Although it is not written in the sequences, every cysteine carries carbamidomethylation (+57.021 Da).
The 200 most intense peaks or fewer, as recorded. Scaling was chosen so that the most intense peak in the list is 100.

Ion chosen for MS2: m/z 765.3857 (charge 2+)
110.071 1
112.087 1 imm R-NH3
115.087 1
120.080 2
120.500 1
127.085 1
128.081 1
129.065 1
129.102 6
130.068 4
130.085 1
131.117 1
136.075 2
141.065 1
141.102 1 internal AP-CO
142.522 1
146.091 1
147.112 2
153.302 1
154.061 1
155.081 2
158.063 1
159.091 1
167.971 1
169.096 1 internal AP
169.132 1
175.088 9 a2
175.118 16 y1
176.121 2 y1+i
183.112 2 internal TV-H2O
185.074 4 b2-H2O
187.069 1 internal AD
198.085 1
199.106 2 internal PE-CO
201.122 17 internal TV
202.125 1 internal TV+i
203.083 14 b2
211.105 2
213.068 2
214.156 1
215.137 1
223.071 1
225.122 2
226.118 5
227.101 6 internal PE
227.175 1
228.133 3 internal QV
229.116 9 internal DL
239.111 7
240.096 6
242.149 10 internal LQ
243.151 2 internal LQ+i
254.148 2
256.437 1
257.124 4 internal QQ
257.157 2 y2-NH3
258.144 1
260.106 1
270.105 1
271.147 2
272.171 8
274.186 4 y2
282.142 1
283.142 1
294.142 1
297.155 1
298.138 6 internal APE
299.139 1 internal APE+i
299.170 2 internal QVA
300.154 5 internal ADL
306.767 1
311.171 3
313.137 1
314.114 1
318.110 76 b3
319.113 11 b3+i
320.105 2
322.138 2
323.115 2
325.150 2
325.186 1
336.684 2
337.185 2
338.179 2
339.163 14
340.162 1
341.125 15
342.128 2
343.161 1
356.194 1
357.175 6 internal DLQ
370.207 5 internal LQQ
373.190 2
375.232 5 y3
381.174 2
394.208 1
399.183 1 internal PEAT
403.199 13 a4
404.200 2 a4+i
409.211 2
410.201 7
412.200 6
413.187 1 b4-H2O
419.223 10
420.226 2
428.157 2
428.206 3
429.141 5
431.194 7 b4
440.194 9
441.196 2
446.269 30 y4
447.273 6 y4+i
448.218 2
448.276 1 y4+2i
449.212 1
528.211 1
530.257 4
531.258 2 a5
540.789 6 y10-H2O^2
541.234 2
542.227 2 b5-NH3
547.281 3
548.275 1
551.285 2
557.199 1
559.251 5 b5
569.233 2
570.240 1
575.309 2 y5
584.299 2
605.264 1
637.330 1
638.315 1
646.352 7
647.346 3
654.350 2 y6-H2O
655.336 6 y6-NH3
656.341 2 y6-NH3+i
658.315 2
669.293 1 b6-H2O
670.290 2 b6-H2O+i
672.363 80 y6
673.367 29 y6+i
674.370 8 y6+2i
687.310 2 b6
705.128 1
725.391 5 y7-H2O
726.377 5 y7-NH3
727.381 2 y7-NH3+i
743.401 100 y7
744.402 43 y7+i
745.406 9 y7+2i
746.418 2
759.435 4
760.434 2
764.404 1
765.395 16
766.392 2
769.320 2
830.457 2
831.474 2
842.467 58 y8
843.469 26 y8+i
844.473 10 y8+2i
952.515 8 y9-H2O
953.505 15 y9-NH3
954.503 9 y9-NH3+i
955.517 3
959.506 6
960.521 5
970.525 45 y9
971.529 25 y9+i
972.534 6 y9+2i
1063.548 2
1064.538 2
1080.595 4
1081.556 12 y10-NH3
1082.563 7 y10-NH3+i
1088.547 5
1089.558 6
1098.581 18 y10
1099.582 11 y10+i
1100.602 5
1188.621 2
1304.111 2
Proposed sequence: MADLQQVAPEATVR at M+1
ID confidence: 0.90
Lower-ranked matches: -
Modified residues: none
Chemical formula: C64H109N19O22S
Matched intensity: 74%
Cleavages seen: 12 of 13
Protein match: Divergent protein kinase domain 1B (DIPK1B, Q5VUD6)
Position in protein: 313-326
Taxon: Homo sapiens
Observed mass: 1528.757 Da (M+1 peak)
Stretches of unproven order: M1-A2

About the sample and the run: The sample was prepared from Homo sapiens. Cleavage enzyme: trypsin. Fragmentation was done with HCD.